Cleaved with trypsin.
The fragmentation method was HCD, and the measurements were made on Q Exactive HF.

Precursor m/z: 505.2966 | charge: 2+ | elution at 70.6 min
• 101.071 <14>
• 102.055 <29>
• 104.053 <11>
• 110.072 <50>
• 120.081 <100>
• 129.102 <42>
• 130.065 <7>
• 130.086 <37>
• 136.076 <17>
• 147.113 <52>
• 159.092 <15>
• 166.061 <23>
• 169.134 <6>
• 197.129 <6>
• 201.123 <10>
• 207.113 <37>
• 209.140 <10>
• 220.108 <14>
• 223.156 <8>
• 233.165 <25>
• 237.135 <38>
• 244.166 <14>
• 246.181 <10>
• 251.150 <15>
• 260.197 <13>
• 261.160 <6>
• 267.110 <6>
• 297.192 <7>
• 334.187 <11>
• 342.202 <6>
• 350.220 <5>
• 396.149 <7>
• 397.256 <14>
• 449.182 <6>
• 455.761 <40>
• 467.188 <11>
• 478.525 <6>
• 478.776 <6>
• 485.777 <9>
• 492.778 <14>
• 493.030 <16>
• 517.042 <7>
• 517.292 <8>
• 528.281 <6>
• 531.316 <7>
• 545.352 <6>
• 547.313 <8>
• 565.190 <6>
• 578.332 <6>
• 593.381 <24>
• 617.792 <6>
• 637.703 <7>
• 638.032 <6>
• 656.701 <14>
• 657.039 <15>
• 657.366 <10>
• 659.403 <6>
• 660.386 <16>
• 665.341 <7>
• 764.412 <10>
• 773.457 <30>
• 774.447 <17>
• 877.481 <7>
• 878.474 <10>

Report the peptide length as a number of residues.
A total of 8 residues.

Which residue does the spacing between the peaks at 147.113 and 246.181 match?
The gap amounts to 99.068; the matching residue is valine (V) at residue mass 99.068.

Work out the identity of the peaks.
y1 = 147.113 | y2 = 246.181 | y4 = 545.352 | y6 = 773.457 | y7²⁺ = 455.761 | b2 = 237.135 | b3 = 350.220 | b5 = 578.332 | b6 = 764.412 | y1-H2O = 129.102 | y1-NH3 = 130.086 | a2 = 209.140 | internal LDL = 342.202 | internal LDLW = 528.281 | imm. H = 110.072 | imm. W = 159.092

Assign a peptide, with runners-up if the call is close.
* VHLDLWVK (near certain, 99%)

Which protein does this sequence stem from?
Nucleolar transcription factor 1 (Ubtf, P25976), residues 628 to 635.

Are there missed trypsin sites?
No, none.

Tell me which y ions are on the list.
y1, y2, y4, y6 and y7.

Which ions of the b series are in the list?
b2, b3, b5 and b6.